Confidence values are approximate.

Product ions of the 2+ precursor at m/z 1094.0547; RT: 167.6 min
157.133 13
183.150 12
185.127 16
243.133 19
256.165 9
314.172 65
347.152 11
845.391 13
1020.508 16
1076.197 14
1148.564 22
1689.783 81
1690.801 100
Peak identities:
- 1020.508: y9+
- 1148.564: y11+ +GA
- 243.133: b2+ +LE
- 314.172: b3+ +A
- 157.133: internal AL-CO
- 185.127: internal AL
- 256.165: internal ALA
ID: LEALAPLSEDGAAVAEFEAQR
Confidence in the match: fairly confident, 90%
Also possible: none
Modifications: none; Theoretical neutral mass: 2186.0855 Da; Mass error: +4.3 ppm; Share of listed intensity explained: 41%; Backbone bonds with an ion: 4 of 20; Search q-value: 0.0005; Protein match: Probable chemotaxis transducer (PA4520, Q9HVQ2); Species: Pseudomonas aeruginosa; Order not shown by the fragments: L1-E2, L4-D10, G11-A12, A13-R21

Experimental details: Biological source: Pseudomonas aeruginosa PAO1. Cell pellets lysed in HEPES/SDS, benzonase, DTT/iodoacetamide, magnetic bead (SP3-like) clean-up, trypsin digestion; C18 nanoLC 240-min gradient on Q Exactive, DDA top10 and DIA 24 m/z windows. Sample details: material: cells; medium: M9 minimal medium; time: 16 h (mid-log phase). The proteins had been digested by trypsin. Measured on Q Exactive.